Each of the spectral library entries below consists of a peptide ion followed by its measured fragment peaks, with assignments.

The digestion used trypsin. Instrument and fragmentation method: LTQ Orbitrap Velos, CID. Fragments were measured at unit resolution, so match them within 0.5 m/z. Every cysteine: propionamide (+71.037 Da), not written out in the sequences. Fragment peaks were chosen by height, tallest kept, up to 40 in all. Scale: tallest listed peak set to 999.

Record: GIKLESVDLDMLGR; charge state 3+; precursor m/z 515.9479
232.12 = 233 <y2>; 288.23 = 158; 345.23 = 499 <y3>; 352.87 = 246 <y6 2+>; 399.34 = 159; 410.28 = 269 <y7 2+>; 421.72 = 261 <b8 2+>; 441.35 = 172; 456.12 = 234; 464.22 = 215;
469.24 = 334; 474.33 = 190; 476.33 = 675 <y4>; 478.36 = 634 <b9 2+>; 480.36 = 208; 487.30 = 197; 493.67 = 188; 497.28 = 584 <y13 3+>; 498.40 = 901; 499.36 = 799;
503.53 = 417 <y9 2+>; 506.61 = 360; 507.32 = 679; 535.83 = 491 <b10 2+>; 541.36 = 224 <b5>; 591.34 = 999 <y5>; 592.42 = 384 <y5 isotope>; 601.38 = 443 <b11 2+>; 644.20 = 217; 649.34 = 203;
657.79 = 202 <b12 2+>; 658.50 = 158; 669.37 = 180; 679.81 = 237; 686.54 = 165 <b13 2+>; 688.57 = 160 <y12 2+>; 727.48 = 280 <b7>; 797.42 = 295; 819.48 = 228 <y7>; 842.55 = 332 <b8>
How sure: 99%